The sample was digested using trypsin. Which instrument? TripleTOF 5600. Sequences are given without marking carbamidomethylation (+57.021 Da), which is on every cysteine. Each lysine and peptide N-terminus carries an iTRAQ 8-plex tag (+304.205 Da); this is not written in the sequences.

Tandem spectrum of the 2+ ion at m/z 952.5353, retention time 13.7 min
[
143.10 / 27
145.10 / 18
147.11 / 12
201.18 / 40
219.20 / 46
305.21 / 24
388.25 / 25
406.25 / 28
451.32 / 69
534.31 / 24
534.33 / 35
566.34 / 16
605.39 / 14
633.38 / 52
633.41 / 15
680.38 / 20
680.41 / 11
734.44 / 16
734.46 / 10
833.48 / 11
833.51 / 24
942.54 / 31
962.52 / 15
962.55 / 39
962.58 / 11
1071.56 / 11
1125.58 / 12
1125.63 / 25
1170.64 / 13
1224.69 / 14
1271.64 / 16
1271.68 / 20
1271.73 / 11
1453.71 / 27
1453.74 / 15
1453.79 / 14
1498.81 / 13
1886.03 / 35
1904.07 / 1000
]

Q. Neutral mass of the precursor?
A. With 1.00728 as the proton mass, (m/z − 1.00728) × 2 = 1903.056 Da.

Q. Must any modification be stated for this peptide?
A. No.

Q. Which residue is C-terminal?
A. Residue: lysine (K).

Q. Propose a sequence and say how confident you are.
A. TQVTVEYVNDK, 0.99

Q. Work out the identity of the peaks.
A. {"intact tag": 305.21, "b1": 406.25, "y1": 451.32, "b2": 534.33, "y2": 566.34, "a3": 605.39, "b3": 633.38, "y3": 680.38, "b4": 734.44, "b5": 833.51, "y5": 942.54, "b6": 962.55, "y6": 1071.56, "b7": 1125.63, "y7": 1170.64, "b8": 1224.69, "y8": 1271.68, "b10": 1453.74, "y10": 1498.81, "parent": 1904.07}

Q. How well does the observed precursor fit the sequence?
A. By calculation the m/z is 952.5329, which means an error of +2.5 ppm.

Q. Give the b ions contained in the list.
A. b1, b2, b3, b4, b5, b6, b7, b8 and b10.

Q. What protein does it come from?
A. S-adenosylmethionine synthase (Ahy_A01g000520, A0A445EKE3), residues 172 to 182.

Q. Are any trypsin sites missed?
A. No, none.